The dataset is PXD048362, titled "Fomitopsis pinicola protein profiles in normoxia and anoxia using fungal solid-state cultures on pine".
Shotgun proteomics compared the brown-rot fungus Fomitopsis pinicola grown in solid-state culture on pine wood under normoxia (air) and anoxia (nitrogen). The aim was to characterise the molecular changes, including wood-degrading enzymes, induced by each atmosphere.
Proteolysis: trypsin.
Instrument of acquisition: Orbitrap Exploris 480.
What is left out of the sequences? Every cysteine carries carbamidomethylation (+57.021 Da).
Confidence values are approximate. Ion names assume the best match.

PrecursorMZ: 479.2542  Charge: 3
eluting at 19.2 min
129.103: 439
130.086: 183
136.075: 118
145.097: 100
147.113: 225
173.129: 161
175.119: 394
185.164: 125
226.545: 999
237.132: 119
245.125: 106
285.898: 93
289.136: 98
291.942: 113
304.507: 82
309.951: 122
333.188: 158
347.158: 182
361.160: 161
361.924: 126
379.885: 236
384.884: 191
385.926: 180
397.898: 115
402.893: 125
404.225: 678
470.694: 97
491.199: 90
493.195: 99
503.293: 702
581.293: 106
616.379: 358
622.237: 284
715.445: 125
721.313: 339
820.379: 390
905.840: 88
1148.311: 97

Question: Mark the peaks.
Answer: y1 at 175.12, y3 at 333.19, y4 at 404.23, y5 at 503.29, y6 at 616.38, y7 at 715.45, b4 at 493.20, b5 at 622.24, b6 at 721.31, b6++ at 361.16, b7 at 820.38, y2-NH3 at 245.13, SHHE internal at 491.20

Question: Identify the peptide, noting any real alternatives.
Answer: MSHHEVVIVAASR (confident, 99%)